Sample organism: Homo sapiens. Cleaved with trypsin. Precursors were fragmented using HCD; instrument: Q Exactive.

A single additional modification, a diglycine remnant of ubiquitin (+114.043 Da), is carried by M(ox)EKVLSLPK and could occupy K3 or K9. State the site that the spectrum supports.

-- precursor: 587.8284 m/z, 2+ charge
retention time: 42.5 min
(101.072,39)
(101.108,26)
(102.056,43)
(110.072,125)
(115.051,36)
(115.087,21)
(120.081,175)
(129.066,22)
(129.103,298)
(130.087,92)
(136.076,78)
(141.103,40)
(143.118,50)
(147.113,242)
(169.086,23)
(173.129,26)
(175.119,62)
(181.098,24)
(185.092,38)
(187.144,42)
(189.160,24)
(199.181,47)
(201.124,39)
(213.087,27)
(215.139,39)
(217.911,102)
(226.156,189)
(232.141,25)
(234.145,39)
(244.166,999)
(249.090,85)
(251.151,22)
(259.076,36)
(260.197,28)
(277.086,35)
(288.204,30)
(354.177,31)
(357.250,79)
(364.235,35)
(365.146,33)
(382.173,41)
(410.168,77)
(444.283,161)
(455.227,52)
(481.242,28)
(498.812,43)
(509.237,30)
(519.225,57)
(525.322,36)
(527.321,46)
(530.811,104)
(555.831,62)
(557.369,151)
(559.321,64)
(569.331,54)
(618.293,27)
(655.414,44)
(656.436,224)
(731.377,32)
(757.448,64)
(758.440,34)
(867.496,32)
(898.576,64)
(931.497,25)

Site assignment: K3 (M(ox)EK(gg)VLSLPK). What is seen for y1 at 147.113, y2 at 244.166 and y6 at 656.436 fits K3 and does not fit K9.

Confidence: high
Peak labels: Imm-K at 101.108; Imm-E at 102.056; y1-H2O at 129.103; y1-NH3 at 130.087; y1 at 147.113; internal LS-CO at 173.129; internal LS at 201.124; b2-CH4SO at 213.087; y2-H2O at 226.156; y2 at 244.166; a2 at 249.090; b2-H2O at 259.076; b2 at 277.086; y3 at 357.250; y4 at 444.283; b3-CH4SO at 455.227; b3 at 519.225; precursor-CH4SO 2+ at 555.831; y5 at 557.369; b4 at 618.293; y6 at 656.436; b5 at 731.377; b7-CH4SO at 867.496; y7 at 898.576; b7 at 931.497